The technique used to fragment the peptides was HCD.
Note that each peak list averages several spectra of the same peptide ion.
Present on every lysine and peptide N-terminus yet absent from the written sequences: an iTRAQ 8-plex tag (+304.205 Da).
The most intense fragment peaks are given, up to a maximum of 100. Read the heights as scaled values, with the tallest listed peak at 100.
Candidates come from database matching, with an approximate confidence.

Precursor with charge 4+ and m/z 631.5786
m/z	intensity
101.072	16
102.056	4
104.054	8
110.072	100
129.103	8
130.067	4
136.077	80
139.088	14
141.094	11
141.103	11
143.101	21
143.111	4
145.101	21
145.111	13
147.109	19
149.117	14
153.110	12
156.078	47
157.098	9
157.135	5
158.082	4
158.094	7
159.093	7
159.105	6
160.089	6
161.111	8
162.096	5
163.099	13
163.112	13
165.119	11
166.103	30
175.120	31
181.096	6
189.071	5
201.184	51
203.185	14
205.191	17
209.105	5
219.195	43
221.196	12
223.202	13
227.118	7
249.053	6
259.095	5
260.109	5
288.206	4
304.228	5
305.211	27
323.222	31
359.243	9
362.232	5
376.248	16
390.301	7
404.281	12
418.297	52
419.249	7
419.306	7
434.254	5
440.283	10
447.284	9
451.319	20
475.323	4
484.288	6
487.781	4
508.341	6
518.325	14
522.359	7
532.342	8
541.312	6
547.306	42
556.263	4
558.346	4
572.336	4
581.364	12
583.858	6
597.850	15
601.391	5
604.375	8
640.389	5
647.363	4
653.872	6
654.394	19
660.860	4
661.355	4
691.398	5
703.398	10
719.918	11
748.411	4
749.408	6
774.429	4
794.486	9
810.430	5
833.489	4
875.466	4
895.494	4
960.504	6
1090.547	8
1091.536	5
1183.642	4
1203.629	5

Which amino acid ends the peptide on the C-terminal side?
That is arginine (R).

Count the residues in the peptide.
21 amino acid residues.

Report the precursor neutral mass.
(m/z − 1.00728) × 4 = 2522.285 Da.

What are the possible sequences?
IYQSTTNAHINTGDGVGMAIR
Confidence: 0.99

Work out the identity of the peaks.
[(101.072, "imm. Q"), (104.054, "imm. M"), (110.072, "imm. H"), (136.077, "imm. Y"), (158.094, "y1-NH3"), (175.120, "y1"), (260.109, "internal GMA"), (288.206, "y2"), (305.211, "cleaved tag"), (359.243, "y3"), (390.301, "a1"), (418.297, "b1"), (419.306, "b1+i"), (547.306, "y5"), (581.364, "b2"), (660.860, "b9²⁺"), (661.355, "b9²⁺+i"), (703.398, "y7"), (774.429, "b11²⁺"), (875.466, "y9"), (1090.547, "y11"), (1091.536, "y11+i"), (1183.642, "b8"), (1203.629, "y12")]